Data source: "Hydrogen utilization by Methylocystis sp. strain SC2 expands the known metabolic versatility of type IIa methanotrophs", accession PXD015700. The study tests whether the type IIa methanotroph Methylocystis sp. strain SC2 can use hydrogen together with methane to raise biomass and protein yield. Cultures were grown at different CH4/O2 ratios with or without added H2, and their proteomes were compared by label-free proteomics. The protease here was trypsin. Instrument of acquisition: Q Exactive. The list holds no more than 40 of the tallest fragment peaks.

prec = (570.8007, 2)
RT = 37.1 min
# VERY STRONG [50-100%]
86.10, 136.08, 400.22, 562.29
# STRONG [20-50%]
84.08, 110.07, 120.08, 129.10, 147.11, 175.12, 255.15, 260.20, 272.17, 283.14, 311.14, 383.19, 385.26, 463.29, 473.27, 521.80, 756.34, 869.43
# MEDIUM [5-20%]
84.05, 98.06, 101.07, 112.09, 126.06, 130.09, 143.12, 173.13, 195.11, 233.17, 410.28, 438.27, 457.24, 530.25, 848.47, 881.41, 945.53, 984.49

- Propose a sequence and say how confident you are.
  RGQGMPELPR
Est. probability: 0.99
Lower-ranked matches: -

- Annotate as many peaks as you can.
  562.29 -> parent-NH3²⁺, 86.10 -> immonium L/I, 756.34 -> b7, 175.12 -> y1, 385.26 -> y3, 255.15 -> y2-NH3, 869.43 -> b8, 272.17 -> y2, 101.07 -> immonium Q, 984.49 -> y9, 84.05 -> immonium E-H2O, 530.25 -> b5, 112.09 -> immonium R-NH3

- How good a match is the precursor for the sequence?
  theoretical_mz=570.8008; error=-0.1 ppm.

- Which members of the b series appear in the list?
  b5, b7 and b8.